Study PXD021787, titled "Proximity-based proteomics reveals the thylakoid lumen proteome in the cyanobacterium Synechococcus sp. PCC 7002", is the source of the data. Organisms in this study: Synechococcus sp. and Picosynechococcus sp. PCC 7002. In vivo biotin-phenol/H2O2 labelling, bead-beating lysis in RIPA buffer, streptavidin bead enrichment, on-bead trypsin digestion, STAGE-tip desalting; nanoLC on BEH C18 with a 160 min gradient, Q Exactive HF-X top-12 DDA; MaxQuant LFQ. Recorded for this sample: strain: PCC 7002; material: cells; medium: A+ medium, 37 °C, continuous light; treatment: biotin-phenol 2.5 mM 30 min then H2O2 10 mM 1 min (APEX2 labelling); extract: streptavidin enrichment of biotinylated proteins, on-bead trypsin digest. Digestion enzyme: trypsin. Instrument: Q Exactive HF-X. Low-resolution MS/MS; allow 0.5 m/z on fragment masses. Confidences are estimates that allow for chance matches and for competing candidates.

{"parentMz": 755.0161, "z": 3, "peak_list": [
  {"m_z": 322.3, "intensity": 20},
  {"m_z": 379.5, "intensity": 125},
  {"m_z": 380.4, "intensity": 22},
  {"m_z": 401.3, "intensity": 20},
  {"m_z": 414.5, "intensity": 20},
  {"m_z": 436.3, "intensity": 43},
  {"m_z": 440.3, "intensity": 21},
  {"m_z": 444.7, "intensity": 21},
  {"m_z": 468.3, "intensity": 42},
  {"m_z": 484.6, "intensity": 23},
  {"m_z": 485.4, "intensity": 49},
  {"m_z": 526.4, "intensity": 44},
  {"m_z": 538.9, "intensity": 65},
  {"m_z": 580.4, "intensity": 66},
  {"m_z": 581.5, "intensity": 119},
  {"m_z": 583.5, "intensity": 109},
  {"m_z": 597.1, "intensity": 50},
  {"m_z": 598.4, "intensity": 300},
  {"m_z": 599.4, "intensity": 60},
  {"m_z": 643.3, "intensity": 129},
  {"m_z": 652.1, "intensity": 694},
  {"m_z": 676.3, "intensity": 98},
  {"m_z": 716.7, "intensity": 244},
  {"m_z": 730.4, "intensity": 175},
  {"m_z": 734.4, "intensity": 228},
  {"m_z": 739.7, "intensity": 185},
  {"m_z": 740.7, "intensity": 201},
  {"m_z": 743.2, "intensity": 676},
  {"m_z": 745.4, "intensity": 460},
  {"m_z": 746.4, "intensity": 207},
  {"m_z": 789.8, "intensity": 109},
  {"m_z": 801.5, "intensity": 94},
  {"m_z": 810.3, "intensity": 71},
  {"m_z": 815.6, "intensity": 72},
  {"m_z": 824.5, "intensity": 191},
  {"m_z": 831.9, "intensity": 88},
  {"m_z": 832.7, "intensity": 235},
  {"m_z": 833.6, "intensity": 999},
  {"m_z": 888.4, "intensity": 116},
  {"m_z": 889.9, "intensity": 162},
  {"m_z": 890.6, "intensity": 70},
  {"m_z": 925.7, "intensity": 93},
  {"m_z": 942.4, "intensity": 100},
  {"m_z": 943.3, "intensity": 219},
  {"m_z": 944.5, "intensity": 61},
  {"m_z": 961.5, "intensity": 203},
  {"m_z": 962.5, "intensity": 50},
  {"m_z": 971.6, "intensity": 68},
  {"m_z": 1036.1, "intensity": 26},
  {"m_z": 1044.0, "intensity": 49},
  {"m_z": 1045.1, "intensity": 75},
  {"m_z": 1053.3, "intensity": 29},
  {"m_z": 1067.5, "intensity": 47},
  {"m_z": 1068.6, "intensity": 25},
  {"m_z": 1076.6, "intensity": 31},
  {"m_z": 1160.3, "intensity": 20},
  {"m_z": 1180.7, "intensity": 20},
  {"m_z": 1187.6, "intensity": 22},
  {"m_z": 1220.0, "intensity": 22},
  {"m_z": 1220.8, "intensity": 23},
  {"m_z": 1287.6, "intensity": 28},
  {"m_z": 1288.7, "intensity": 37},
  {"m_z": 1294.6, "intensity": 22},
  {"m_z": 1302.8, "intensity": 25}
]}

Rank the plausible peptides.
LNDAALSFEPETSSAM(ox)GFGFR (99%)

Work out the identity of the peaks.
y2: 322.3
y3: 379.5
y3 13C: 380.4
b5-NH3: 468.3
b5: 485.4
y4: 526.4
y10++: 538.9
b6-H2O: 580.4
b6-NH3: 581.5
y5: 583.5
b6: 598.4
b6 13C: 599.4
y12++: 652.1
y13++: 716.7
y6: 730.4
y14++: 789.8
y7: 801.5
b8-NH3: 815.6
y15-H2O++: 824.5
b16-H2O++: 831.9
y15++: 833.6
y8: 888.4
y16++: 889.9
y17++: 925.7
b18++: 943.3
b9: 961.5
b19++: 971.6
b20-H2O++: 1036.1
b20++: 1045.1
y10: 1076.6
b12: 1288.7
y12: 1302.8

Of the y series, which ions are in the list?
y2, y3, y4, y5, y6, y7, y8, y10, y12, y13, y14, y15, y16 and y17.

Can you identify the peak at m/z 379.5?
At m/z 379.5: y3, corresponding to the last 3 residues (GFR), charge 1+.